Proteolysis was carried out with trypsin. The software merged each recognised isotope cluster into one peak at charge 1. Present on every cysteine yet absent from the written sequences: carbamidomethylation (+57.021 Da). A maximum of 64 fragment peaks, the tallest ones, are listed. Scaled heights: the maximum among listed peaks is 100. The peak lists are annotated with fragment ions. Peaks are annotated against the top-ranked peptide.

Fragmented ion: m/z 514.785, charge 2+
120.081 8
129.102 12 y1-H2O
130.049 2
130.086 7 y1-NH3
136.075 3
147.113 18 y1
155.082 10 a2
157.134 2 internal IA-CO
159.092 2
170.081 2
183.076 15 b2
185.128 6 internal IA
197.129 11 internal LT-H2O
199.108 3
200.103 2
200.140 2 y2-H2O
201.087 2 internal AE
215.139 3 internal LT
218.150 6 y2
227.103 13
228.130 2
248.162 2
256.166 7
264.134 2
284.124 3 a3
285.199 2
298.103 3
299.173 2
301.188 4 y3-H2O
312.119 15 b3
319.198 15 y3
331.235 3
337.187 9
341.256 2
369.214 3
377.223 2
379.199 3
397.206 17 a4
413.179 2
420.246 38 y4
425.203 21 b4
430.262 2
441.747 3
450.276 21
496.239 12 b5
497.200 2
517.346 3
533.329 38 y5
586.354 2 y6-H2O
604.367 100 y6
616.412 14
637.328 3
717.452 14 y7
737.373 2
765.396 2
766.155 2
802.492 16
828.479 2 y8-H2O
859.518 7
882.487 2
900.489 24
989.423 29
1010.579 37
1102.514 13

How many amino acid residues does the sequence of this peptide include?
Its length is 10 residues.

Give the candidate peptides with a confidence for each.
(pyro)-QAEIALTTAK, probability 0.99

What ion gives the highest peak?
The signal at m/z 604.367 corresponds to y6, namely the last 6 residues (ALTTAK), charge 1+.

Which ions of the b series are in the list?
b2, b3, b4 and b5.

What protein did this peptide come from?
Enoyl-CoA delta isomerase 1, mitochondrial (LOC113501328, A0A7E5WCV4, Trichoplusia ni), residues 179 to 188.

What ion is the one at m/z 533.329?
m/z 533.329 is y5: the last 5 residues (LTTAK), charge 1+.